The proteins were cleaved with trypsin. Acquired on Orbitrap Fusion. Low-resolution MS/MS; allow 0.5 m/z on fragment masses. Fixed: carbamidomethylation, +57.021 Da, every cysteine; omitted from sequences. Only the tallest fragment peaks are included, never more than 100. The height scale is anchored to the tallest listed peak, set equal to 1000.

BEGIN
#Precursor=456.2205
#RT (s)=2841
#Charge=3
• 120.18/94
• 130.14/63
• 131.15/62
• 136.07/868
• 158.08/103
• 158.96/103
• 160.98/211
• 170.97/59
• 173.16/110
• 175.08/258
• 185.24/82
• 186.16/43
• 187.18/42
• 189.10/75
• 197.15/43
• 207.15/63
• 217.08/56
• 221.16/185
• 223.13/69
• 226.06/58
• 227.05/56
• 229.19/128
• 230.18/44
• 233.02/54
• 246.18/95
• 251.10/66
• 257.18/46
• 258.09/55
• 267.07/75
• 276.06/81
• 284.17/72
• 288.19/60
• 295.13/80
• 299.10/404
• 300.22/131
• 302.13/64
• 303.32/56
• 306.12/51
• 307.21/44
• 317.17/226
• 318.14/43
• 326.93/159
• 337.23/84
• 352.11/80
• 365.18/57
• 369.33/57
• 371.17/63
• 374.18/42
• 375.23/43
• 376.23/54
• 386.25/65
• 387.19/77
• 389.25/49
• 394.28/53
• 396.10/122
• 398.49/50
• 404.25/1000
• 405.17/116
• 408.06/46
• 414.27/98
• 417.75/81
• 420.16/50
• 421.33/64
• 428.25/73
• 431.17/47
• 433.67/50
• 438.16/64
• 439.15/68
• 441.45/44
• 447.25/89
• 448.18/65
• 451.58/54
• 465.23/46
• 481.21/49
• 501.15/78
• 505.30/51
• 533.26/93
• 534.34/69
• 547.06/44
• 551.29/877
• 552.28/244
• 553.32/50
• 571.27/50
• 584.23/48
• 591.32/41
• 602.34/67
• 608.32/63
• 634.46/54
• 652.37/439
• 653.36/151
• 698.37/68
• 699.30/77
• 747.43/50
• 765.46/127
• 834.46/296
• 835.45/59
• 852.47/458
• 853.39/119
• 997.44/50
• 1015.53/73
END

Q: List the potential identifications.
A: GMYYSLTFSAAR
Match confidence: 99%

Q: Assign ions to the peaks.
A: 175.08 = y_1+ | 246.18 = y_2+ | 317.17 = y_3+ | 404.25 = y_4+ | 551.29 = y_5+ | 652.37 = y_6+ | 326.93 = y_6++ | 765.46 = y_7+ | 852.47 = y_8+ | 1015.53 = y_9+ | 189.10 = b_2+ | 352.11 = b_3+ | 602.34 = b_5+ | 158.08 = y_1-NH3+ | 229.19 = y_2-NH3+ | 299.10 = y_3-H2O+ | 386.25 = y_4-H2O+ | 387.19 = y_4-NH3+ | 533.26 = y_5-H2O+ | 834.46 = y_8-H2O+ | 417.75 = y_8-H2O++ | 584.23 = b_5-H2O+ | 120.18 = immonium F | 136.07 = immonium Y | 405.17 = y_4+ isotope | 552.28 = y_5+ isotope | 653.36 = y_6+ isotope | 853.39 = y_8+ isotope

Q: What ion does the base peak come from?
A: At m/z 404.25 the ion is y_4+, which denotes the last 4 residues (SAAR), charge 1+.

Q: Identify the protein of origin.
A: Protein DUF642 L-GALACTONO-1,4-LACTONE-RESPONSIVE GENE 2 (DGR2, Q94F20), residues 105 to 116 (shared; other genes: 3).